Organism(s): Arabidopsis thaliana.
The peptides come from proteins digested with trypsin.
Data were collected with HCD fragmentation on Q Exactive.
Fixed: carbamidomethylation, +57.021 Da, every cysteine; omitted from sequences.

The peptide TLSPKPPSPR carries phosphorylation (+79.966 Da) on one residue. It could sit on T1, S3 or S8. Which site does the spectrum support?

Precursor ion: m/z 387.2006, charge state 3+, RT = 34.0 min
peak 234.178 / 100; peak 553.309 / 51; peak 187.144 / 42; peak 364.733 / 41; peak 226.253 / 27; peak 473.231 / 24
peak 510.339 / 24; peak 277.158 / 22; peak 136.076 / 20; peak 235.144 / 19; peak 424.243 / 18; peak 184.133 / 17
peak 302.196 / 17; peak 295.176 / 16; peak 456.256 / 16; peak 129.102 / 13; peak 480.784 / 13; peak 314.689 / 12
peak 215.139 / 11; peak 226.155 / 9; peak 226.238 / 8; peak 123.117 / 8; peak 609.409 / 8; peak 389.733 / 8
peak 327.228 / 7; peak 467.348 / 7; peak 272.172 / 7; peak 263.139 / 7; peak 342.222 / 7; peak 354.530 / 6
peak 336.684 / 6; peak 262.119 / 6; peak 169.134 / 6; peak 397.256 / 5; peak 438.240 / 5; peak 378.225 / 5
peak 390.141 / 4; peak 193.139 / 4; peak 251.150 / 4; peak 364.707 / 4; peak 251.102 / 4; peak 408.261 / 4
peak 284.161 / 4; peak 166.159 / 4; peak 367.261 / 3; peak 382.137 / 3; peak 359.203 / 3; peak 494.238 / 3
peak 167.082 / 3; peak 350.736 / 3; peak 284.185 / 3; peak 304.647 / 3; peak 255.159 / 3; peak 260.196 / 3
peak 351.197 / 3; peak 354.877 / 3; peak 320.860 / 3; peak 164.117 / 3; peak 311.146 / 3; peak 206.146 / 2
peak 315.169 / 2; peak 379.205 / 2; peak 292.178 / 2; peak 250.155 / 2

S3 bears the modification, and the peptide is TLS(+79.97)PKPPSPR. Agreement with b2+ at 215.139 and y8++ at 473.231 is found for S3 but not for T1. S3, not S8, is consistent with y5++ at 277.158, y4+ at 456.256 and y5+ at 553.309.

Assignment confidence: 99%
Peaks accounted for:
- a2+, 187.144
- b2+, 215.139
- b5-H3PO4++, 255.159
- y2+, 272.172
- y5++, 277.158
- b3-H3PO4+, 284.161
- y3+, 359.203
- b3+, 382.137
- y7++, 389.733
- y8-H3PO4++, 424.243
- y4+, 456.256
- y8++, 473.231
- y9-H3PO4++, 480.784
- y5+, 553.309